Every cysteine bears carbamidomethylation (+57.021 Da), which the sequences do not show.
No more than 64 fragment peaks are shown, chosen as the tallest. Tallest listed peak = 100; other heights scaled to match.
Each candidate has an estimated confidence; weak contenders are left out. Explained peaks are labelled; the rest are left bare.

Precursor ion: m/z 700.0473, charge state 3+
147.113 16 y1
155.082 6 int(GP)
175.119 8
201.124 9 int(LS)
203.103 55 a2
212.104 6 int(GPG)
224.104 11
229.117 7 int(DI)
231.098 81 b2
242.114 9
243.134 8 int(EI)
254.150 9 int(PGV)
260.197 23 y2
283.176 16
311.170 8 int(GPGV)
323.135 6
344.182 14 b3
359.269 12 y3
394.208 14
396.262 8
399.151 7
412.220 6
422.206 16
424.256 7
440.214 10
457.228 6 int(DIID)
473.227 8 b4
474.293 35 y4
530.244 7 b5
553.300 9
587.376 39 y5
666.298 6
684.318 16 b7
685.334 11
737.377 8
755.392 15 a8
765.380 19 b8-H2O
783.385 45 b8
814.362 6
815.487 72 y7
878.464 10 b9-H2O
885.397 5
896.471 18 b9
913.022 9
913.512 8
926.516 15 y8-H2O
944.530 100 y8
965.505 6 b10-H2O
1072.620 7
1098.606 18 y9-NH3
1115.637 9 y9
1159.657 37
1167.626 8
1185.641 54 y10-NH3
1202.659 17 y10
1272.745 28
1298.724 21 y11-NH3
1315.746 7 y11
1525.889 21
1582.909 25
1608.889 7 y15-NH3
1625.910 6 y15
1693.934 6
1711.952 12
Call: TEIEGPGVLSK[Carbamyl]EDIIDVLK
Assignment confidence: probable, 90%
PTMs: carbamylation on K11
Chemical formula: C92H156N22O33
Theoretical neutral mass: 2097.1205 Da
Share of listed intensity explained: 71%
Protein match: DNA-directed RNA polymerase subunit beta (rpoB, Q51561)
Residues: 417-435
Neutral mass: 2097.120 Da
Residues whose order the peaks leave open: T1-E2, P6-G7, D13-I14

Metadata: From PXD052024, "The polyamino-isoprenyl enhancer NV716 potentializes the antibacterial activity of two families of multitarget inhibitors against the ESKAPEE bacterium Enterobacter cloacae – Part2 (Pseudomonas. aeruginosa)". Species sampled: Pseudomonas aeruginosa BWHPSA046. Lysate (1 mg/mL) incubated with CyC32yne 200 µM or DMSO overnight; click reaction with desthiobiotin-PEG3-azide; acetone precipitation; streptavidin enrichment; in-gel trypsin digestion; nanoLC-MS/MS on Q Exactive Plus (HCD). Sample conditions: strain: PAO1; material: total cell lysate; extract: streptavidin enrichment of desthiobiotin-clicked proteins. The digest was prepared with trypsin. The experiment used Q Exactive Plus as its mass spectrometer. Note that fragments of known charge are reported as if singly charged.